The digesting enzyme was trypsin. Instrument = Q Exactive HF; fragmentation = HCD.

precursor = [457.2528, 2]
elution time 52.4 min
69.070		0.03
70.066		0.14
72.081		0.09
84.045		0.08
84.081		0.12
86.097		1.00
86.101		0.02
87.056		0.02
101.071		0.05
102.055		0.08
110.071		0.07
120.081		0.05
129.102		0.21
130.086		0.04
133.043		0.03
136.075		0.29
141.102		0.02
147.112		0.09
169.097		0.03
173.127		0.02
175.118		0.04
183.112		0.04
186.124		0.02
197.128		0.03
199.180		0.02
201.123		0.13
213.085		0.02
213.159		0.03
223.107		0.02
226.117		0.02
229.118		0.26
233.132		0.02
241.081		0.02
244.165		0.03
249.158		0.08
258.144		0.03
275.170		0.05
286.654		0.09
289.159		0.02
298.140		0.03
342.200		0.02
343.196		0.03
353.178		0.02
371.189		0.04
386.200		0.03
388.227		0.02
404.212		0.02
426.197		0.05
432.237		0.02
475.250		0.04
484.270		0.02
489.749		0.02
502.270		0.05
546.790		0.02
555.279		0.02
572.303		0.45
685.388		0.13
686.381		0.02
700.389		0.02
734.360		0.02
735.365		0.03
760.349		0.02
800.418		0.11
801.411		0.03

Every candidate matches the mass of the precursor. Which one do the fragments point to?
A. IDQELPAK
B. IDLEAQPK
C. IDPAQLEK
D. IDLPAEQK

It is D, IDLPAEQK.

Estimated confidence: 99%
Peak assignments: Imm-L/I at 86.097 | y5 at 572.303 | b2 at 229.118 | y1-H2O at 129.102 | Imm-P at 70.066 | y6 at 685.388 | a2 at 201.123 | Imm-K-NH3 at 84.081 | y7 at 800.418 | y5 2+ at 286.654 | y1 at 147.112 | Imm-E at 102.055 | Imm-E-H2O at 84.045 | int PAEQ at 426.197 | Imm-Q at 101.071 | y2 at 275.170 | y4 at 475.250 | y1-NH3 at 130.086 | int PA at 169.097 | int PAE at 298.140 | y2-NH3 at 258.144 | y3-H2O at 386.200 | y6 2+ at 343.196 | int PA-CO at 141.102 | y5-NH3 at 555.279 | b3 at 342.200 | y3 at 404.212